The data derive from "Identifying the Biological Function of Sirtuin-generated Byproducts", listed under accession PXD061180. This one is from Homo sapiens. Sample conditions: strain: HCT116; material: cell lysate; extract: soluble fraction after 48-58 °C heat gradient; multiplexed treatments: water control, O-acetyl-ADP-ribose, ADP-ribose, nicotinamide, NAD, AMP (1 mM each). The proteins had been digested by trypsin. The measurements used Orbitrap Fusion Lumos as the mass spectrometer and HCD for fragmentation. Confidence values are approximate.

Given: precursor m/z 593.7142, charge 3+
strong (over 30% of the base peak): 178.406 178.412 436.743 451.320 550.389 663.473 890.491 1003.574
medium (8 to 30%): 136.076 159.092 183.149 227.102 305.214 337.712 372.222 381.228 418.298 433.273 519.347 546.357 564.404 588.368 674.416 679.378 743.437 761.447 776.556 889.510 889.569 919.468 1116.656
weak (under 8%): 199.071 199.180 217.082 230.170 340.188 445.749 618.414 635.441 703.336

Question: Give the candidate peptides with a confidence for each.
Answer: [TMTpro]-QLQSELLLVK[TMTpro] [0.99]

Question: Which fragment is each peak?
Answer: {"y1": 451.320, "y2": 550.389, "y3": 663.473, "y4": 776.556, "b1": 433.273, "b2": 546.357, "b3": 674.416, "b4": 761.447, "b5": 890.491, "b6": 1003.574, "b7": 1116.656, "b4-H2O": 743.437, "int. SE-H2O": 199.071, "int. SE": 217.082, "intact tag": 305.214}

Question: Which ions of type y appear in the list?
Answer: y1, y2, y3 and y4.

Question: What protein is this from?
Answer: Pericentrin (PCNT, O95613), residues 2029 to 2038.

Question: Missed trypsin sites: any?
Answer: Zero.